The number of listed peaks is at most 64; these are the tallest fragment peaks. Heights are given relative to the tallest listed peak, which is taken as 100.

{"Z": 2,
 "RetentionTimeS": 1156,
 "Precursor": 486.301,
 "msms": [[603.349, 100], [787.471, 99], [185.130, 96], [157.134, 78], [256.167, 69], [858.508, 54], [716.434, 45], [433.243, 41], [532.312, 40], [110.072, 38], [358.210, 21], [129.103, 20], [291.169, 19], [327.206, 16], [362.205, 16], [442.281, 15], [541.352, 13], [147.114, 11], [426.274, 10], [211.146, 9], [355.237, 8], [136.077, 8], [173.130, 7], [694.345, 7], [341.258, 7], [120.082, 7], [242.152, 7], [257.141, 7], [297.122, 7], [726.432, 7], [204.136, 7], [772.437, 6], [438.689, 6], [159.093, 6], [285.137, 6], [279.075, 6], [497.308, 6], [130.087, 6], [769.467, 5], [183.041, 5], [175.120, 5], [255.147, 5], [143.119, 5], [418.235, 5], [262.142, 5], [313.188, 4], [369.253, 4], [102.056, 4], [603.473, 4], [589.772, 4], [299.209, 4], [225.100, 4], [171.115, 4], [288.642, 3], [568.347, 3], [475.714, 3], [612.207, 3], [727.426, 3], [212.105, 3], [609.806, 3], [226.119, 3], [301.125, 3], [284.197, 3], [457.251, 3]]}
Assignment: IAALAVAASGK (firm, 99%)
Mods: none | Monoisotopic mass: 970.5811 Da | Share of listed intensity explained: 74% | Bond coverage: 10 of 10 | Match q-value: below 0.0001 | Source protein: 4Fe-4S ferredoxin (C3Y92_15350, A0A4P6HQR9) | Precursor neutral mass: 970.587 Da | Residues the ladder does not order: none
Identified fragments: y1 +K = 147.114 | y2 +G = 204.136 | y3 +S = 291.169 | y4 +A = 362.205 | y5 +A = 433.243 | y6 +V = 532.312 | y7 +A = 603.349 | y8 +L = 716.434 | y9 +A = 787.471 | y10 +A = 858.508 | b2 +IA = 185.130 | b3 +A = 256.167 | b4 +L = 369.253 | y1-H2O = 129.103 | y1-NH3 = 130.087 | y9-H2O = 769.467 | a2 = 157.134 | a4 = 341.258 | internal-AV-CO = 143.119 | internal-AV = 171.115 | internal-AVA = 242.152 | internal-LAV = 284.197 | internal-AVAA = 313.188 | internal-AALA = 327.206 | internal-ALAV = 355.237

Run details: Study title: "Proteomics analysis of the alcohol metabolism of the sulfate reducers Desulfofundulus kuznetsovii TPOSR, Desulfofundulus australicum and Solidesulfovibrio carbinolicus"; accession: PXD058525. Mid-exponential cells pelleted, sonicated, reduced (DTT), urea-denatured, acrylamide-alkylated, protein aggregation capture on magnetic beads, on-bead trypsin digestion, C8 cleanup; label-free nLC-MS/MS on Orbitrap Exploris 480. Experimental condition: material: cells; genotype: wild type; treatment: electron donor: methanol; dose: 20 mM; medium: sulfate basal medium with cobalt and vitamin B12; time: mid-exponential phase. The protease used was trypsin. Precursors were fragmented using HCD; instrument: Orbitrap Exploris 480.